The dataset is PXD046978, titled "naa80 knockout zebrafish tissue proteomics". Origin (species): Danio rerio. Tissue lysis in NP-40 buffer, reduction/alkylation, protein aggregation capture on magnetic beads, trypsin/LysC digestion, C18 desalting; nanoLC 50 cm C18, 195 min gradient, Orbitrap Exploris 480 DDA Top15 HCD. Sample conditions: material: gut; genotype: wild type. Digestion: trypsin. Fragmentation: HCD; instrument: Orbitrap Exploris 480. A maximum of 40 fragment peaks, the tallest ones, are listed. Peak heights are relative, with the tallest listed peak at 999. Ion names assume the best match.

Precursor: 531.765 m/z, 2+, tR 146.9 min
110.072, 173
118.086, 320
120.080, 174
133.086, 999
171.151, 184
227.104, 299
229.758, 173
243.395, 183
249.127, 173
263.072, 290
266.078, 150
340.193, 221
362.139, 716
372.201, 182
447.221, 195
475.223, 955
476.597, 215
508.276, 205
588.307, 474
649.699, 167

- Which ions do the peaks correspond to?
  118.086 = y1 +V, 249.127 = y2 +M, 263.072 = b2 +DM(+15.99), 362.139 = b3 +V, 475.223 = b4 +I, 588.307 = b5 +L, 227.104 = int(PE)

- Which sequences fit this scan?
  DM(+15.99)VILPEMV
Confidence in the match: 99%

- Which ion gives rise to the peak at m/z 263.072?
  The ion b2 accounts for m/z 263.072: the first 2 residues (DM), charge 1+.

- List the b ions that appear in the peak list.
  b2, b3, b4 and b5.